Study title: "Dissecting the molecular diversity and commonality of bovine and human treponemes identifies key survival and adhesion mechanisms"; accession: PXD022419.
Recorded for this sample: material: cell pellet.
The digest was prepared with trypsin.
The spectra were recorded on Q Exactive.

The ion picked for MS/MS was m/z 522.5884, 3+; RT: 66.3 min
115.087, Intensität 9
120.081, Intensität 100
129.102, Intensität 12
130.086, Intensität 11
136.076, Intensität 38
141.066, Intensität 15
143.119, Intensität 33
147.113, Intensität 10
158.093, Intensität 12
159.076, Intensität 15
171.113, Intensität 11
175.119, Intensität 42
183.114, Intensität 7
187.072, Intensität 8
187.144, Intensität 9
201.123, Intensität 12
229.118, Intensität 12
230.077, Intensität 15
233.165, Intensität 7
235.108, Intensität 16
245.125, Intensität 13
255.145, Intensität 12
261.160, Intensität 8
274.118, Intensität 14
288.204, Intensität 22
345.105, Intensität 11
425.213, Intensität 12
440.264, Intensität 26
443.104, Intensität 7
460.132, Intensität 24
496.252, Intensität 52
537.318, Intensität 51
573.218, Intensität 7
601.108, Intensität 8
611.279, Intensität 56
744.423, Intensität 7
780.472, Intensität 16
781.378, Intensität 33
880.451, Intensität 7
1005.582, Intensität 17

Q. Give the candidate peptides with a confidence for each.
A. DNDDLLVGLDAYSR
Confidence in the match: 99%

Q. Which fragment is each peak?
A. 175.119 -> y1; 425.213 -> y3; 496.252 -> y4; 611.279 -> y5; 781.378 -> y7; 880.451 -> y8; 230.077 -> b2; 345.105 -> b3; 460.132 -> b4; 573.218 -> b5; 158.093 -> y1-17; 245.125 -> y2-17; 443.104 -> b4-17; 143.119 -> int(GL-28); 159.076 -> int(DA-28); 171.113 -> int(GL); 187.072 -> int(DA); 201.123 -> int(DL-28); 229.118 -> int(DL); 235.108 -> int(AY); 136.076 -> Imm-Y